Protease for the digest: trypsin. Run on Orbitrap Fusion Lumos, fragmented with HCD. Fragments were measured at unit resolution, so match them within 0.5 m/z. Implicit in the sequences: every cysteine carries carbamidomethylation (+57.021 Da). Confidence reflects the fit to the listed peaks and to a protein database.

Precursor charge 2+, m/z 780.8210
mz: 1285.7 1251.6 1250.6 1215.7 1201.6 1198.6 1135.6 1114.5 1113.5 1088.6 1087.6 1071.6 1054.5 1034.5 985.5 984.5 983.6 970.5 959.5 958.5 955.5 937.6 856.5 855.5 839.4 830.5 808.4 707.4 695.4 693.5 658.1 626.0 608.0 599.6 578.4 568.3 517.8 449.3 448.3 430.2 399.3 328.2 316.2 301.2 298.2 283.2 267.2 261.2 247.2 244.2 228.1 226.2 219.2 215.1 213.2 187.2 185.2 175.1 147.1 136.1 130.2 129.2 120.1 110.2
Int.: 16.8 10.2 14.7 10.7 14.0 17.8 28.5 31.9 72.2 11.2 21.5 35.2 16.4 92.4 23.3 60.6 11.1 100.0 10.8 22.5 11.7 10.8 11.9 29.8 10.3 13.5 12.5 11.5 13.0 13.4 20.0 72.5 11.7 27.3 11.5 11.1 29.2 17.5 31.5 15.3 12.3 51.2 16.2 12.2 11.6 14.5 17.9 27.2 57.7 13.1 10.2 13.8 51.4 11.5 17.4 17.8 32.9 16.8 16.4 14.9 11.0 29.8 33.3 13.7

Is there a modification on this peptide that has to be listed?
Nope.

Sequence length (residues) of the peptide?
Length: 11 residues.

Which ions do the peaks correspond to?
- 175.1: y(1)
- 695.4: y(5)
- 855.5: y(6)
- 984.5: y(7)
- 1113.5: y(8)
- 1250.6: y(9)
- 626.0: y(9)^2
- 707.4: y(10)^2
- 448.3: b(3)
- 430.2: b(3)-18
- 283.2: a(2)
- 110.2: H immonium
- 136.1: Y immonium
- 856.5: y(6) 13C
- 985.5: y(7) 13C
- 1114.5: y(8) 13C
- 1251.6: y(9) 13C

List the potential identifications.
1) FYHEECFVCNR - secure

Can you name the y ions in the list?
y1, y5, y6, y7, y8, y9 and y10.

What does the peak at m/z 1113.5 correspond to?
For m/z 1113.5, the assignment is y(8): the last 8 residues (EECFVCNR), charge 1+.

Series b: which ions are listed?
b3.